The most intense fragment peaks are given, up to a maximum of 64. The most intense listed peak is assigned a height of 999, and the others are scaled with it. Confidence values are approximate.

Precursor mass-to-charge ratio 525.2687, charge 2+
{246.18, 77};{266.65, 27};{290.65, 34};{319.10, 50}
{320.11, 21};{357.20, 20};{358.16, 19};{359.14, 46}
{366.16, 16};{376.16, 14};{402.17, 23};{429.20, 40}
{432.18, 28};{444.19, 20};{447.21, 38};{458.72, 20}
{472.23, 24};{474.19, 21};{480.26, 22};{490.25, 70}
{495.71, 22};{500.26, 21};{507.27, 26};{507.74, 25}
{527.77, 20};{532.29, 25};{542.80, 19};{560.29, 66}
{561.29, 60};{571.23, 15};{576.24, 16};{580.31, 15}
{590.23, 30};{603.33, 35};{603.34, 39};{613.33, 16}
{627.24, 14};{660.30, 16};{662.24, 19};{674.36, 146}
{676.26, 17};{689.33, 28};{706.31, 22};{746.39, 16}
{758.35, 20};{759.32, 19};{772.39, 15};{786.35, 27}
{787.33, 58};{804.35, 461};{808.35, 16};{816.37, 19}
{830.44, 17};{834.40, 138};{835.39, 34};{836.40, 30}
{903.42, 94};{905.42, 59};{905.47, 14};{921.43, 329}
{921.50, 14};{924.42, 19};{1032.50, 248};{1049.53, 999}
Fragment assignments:
mz,ion
246.18,y2
490.25,y4
603.34,y5
674.36,y6
834.40,y7
921.43,y8
376.16,b3
447.21,b4
560.29,b5
689.33,b6
804.35,b7
903.42,b8
472.23,y4-H2O
358.16,b3-H2O
359.14,b3-NH3
429.20,b4-H2O
786.35,b7-H2O
787.33,b7-NH3
532.29,a5
1049.53,precursor
Matches:
#1 KSC(+57.02)AIEDVK, firm
Theoretical neutral mass: 1048.5223 Da
Precursor error: +0.5 ppm
Backbone bonds with an ion: 8 of 8
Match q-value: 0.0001
Observed mass: 1048.523 Da
Residues the ladder does not order: none

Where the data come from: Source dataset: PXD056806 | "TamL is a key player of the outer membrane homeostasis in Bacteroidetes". The sample under study is from Flavobacterium johnsoniae. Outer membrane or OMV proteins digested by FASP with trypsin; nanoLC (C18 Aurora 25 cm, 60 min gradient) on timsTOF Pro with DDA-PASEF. Sample conditions: medium: CYE medium. Digest: trypsin. Measurements were performed with timsTOF Pro as the instrument.